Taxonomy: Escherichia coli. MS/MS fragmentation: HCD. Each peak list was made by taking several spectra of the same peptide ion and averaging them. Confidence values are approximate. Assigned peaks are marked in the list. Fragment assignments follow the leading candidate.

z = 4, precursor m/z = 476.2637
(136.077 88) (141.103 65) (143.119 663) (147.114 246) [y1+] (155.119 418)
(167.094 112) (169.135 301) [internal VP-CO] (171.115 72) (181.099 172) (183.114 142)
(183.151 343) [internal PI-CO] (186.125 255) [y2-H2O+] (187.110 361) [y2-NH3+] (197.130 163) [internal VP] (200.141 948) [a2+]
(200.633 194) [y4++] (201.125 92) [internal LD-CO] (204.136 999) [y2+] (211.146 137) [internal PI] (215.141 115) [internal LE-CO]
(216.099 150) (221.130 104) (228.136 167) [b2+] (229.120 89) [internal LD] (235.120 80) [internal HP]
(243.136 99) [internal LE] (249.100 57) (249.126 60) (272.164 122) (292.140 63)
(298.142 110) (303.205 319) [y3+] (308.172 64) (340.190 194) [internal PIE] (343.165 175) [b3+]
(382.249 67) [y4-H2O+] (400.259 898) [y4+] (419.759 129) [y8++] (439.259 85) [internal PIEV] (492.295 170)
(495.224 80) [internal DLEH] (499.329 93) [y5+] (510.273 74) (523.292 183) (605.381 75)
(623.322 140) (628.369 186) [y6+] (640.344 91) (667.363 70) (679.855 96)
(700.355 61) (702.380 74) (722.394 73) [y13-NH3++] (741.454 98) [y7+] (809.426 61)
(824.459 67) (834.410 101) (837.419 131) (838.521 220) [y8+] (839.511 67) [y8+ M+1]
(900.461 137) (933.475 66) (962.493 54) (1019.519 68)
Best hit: [+57.0215]-GLDVKDLEHPIEVPVGK, 0.95
PTMs: carbamidomethylation on the N-terminus; Chemical formula: C85H140N22O27; Theoretical neutral mass: 1901.0258 Da; Share of listed intensity explained: 63%; Bonds covered: 10 of 16; Residues the ladder does not order: G1-L2, V4-H9